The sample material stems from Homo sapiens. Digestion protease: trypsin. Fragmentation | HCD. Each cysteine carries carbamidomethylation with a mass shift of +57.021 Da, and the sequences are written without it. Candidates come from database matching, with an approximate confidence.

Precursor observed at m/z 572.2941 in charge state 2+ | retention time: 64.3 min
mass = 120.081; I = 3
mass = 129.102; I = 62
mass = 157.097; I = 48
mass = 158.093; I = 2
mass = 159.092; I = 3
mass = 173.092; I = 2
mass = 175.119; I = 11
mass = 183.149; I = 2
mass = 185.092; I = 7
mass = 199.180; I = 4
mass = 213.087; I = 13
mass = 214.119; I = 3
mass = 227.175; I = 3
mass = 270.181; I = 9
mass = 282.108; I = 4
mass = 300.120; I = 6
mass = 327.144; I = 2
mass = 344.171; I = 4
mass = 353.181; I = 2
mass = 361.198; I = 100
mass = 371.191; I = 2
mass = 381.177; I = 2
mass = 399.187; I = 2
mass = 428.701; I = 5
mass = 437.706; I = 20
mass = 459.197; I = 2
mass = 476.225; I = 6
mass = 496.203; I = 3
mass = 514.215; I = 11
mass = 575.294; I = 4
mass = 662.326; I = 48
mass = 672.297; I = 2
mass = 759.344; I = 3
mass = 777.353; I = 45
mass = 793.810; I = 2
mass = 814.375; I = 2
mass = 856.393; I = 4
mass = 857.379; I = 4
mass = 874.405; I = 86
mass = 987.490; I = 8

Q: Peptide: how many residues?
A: It contains 9 residues.

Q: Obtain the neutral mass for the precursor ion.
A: First m/z − 1.00728, then × 2: 1142.574 Da.

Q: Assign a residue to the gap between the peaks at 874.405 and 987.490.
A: The residue matching the gap of 113.085 is leucine or isoleucine (L/I), residue mass 113.084.

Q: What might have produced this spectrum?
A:
1. [+43.0058]-ILPDSVDWR (99%)

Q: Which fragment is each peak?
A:
ion	m/z
y(1)	175.119
y(2)	361.198
y(3)	476.225
y(4)	575.294
y(5)	662.326
y(6)	777.353
y(7)	874.405
y(7) 2+	437.706
y(8)	987.490
b(1)	157.097
b(2)	270.181
y(1)-NH3	158.093
y(2)-NH3	344.171
y(3)-NH3	459.197
y(6)-H2O	759.344
y(7)-H2O	856.393
y(7)-NH3	857.379
y(7)-H2O 2+	428.701
a(1)	129.102
internal PD-CO	185.092
internal PD	213.087
internal PDS-H2O	282.108
internal PDS	300.120
internal PDSV	399.187
internal PDSVD	514.215
Imm-W	159.092

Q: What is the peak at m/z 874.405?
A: The identity of the m/z 874.405 peak is y(7): the last 7 residues (PDSVDWR), charge 1+.

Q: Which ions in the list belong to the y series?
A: y1, y2, y3, y4, y5, y6, y7 and y8.

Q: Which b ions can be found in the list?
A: b1 and b2.